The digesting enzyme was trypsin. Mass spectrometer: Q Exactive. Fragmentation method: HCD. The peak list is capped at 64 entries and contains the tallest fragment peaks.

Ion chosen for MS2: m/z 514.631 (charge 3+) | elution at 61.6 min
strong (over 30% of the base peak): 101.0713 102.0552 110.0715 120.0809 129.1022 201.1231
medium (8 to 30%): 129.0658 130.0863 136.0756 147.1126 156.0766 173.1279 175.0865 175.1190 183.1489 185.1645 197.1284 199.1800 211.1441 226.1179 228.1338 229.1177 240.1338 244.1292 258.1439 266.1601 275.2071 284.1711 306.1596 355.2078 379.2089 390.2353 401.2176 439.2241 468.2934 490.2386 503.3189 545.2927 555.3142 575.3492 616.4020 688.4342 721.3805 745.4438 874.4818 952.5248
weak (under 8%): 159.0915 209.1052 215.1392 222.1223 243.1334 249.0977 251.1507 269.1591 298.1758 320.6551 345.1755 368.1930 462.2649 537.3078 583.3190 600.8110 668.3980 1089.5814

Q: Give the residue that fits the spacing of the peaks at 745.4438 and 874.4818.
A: The gap comes to 129.0380. The residue that fits is glutamate (E), residue mass 129.0426.

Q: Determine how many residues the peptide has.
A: The peptide is 13 residues long.

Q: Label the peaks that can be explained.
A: y1 = 147.11; y2 = 275.21; y3 = 390.24; y4 = 503.32; y5 = 616.40; y6 = 745.44; y7 = 874.48; b2 = 258.14; b5 = 555.31; b6 = 668.40; y1-H2O = 129.10; y1-NH3 = 130.09; b2-H2O = 240.13; b5-H2O = 537.31; E immonium = 102.06

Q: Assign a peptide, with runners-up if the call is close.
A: KEPLSLEELLDKK (prob. 99%)